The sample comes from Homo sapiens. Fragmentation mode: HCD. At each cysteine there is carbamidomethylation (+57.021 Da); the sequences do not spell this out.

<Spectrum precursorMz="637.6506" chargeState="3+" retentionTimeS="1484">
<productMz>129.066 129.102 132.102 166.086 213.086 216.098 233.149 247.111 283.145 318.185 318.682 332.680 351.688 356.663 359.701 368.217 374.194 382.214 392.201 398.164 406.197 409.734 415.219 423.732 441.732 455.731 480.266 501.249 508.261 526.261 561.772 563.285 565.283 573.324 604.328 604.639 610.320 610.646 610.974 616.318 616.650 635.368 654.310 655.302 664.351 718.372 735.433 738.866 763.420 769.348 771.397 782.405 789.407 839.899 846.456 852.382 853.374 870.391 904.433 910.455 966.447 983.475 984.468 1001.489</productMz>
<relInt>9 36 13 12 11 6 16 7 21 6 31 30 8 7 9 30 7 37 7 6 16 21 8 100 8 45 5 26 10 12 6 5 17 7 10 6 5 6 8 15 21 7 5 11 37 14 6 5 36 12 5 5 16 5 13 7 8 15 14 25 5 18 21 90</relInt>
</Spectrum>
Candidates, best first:
  GAKNHGVVM(+15.99)PDANKENTL (0.99)
Chemical formula: C79H131N25O28S | Calculated monoisotopic mass: 1909.9316 Da | Bond coverage: 12 of 17 | Species: Homo sapiens | Stretches of unproven order: G1-A2, K3-H5, K14-N16
Labelled peaks:
* 132.10 = y1
* 233.15 = y2
* 604.33 = y5
* 718.37 = y6
* 789.41 = y7
* 904.43 = y8
* 1001.49 = y9
* 501.25 = y9^2
* 129.07 = b2
* 508.26 = b5
* 565.28 = b6
* 283.15 = b6^2
* 664.35 = b7
* 332.68 = b7^2
* 763.42 = b8
* 382.21 = b8^2
* 910.46 = b9
* 455.73 = b9^2
* 561.77 = b11^2
* 654.31 = b13^2
* 839.90 = b16^2
* 771.40 = y7-H2O
* 983.48 = y9-H2O
* 984.47 = y9-NH3
* 846.46 = b9-CH4SO
* 480.27 = a5
* 616.32 = precursor-CH4SO^3
* 213.09 = int(PD)
* 216.10 = int(NT)
* 247.11 = int(VM(+15.99))
* 398.16 = int(PDAN)
* 526.26 = int(PDANK)
* 655.30 = int(PDANKE)
* 616.65 = precursor-CH4SO^3+i